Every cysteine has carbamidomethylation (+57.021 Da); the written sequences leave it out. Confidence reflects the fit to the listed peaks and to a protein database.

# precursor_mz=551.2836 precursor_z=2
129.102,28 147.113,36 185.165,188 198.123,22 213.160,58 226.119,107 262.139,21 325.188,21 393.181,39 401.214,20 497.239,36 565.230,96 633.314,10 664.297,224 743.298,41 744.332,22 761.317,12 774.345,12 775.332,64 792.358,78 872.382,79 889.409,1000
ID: VLPQVGDMDK
Confidence: 0.99
Mods: none | Formula: C47H80N12O16S | Theoretical neutral mass: 1100.5536 Da | Mass error: -0.9 ppm | Backbone bonds with an ion: 7 of 9 | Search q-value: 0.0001 | From protein: Inner centromere protein A isoform X1 (LOC113502905, A0A7E5WIE1) | Position in protein: 401-410 | Protein's organism: Trichoplusia ni | Measured neutral mass: 1100.553 Da
Peak labels: 129.10 -> y1-H2O | 147.11 -> y1 | 185.17 -> a2 | 198.12 -> int(PQ-CO) | 213.16 -> b2 | 226.12 -> int(PQ) | 262.14 -> y2 | 325.19 -> int(PQV) | 393.18 -> y3 | 497.24 -> int(PQVGD) | 565.23 -> y5 | 664.30 -> y6 | 774.35 -> y7-H2O | 775.33 -> y7-NH3 | 792.36 -> y7 | 872.38 -> y8-NH3 | 889.41 -> y8

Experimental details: Species listed for the study: Spodoptera frugiperda and Trichoplusia ni. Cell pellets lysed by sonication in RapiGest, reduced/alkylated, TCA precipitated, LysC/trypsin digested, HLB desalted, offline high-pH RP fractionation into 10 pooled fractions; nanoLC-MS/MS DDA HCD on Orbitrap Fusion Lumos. The sample: strain: High Five; material: cells; extract: tryptic peptides, high pH reversed-phase prefractionated; method: MaxQuant Andromeda peak list, HCD FTMS. Proteins were subjected to digestion with trypsin. These are deconvoluted peaks, so an ion of higher charge, the precursor included, can appear at its 1+ m/z.